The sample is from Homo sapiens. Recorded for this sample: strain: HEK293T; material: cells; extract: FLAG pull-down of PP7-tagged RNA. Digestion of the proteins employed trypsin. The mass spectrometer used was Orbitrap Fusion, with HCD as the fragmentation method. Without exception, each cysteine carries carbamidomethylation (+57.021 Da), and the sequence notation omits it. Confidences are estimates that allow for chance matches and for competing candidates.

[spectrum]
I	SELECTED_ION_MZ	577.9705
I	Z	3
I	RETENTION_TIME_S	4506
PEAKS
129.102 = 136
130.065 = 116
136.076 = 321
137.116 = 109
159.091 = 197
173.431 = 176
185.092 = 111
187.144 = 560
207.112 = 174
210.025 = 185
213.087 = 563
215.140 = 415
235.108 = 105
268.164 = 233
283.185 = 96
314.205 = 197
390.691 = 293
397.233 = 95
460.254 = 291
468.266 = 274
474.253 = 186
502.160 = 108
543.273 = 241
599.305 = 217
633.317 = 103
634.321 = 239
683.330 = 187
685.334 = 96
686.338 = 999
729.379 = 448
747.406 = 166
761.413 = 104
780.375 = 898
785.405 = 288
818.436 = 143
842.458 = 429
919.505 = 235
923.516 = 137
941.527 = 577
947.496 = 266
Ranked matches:
* LK[Label:13C(6)15N(2)]HYGPGWVSMANAGK[Label:13C(6)15N(2)] [good]
Mods: a heavy SILAC label on K2 and a heavy SILAC label on K16
Mass error: -0.0 ppm
Bonds covered: 6 of 15
Protein's organism: Homo sapiens
Observed mass: 1730.890 Da
Identified fragments:
m/z 136.076: imm Y
m/z 137.116: y1-H2O
m/z 159.091: imm W
m/z 283.185: y3
m/z 468.266: y5
m/z 474.253: b8²⁺
m/z 599.305: y6
m/z 686.338: y7
m/z 761.413: b7
m/z 785.405: y8
m/z 919.505: a8
m/z 947.496: b8